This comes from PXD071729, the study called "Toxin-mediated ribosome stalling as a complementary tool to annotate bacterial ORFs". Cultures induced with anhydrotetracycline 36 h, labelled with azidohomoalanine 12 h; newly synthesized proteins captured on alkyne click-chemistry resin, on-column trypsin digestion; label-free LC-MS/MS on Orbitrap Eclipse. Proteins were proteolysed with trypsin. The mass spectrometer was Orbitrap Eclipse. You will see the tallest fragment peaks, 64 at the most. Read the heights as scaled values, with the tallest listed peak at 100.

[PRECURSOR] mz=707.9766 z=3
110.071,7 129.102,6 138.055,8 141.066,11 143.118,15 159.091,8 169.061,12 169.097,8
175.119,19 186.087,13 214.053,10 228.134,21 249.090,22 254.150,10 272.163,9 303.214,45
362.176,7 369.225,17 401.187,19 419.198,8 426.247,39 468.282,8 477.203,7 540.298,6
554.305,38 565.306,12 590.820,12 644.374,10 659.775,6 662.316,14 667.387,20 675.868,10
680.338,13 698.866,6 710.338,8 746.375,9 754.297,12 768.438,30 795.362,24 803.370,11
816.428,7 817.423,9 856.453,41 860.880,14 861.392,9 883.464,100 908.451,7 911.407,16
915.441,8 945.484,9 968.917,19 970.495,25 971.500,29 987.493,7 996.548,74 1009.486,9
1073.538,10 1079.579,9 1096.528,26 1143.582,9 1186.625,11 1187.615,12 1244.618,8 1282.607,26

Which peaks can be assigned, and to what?
175.119 = y1 | 303.214 = y2 | 565.306 = y4 | 680.338 = y5 | 795.362 = y6 | 908.451 = y7 | 1009.486 = y8 | 1096.528 = y9 | 1282.607 = y10 | 710.338 = y11²⁺ | 803.370 = y13²⁺ | 860.880 = y14²⁺ | 911.407 = y15²⁺ | 968.917 = y16²⁺ | 186.087 = b2 | 662.316 = y5-H2O | 169.061 = b2-NH3 | 110.071 = imm(H) | 159.091 = imm(W)

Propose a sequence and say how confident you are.
ANDTDDAHWSTIDDFDKR (0.99)
Apparently also in the isolation window: GITM(ox)IDTIQGPPR, charge 2, m/z 707.87; its peaks: 272.163 = b3 | 369.225 = y3 | 419.198 = b4 | 426.247 = y4 | 554.305 = y5 | 667.387 = y6 | 768.438 = y7 | 883.464 = y8 | 996.548 = y9 | 1143.582 = y10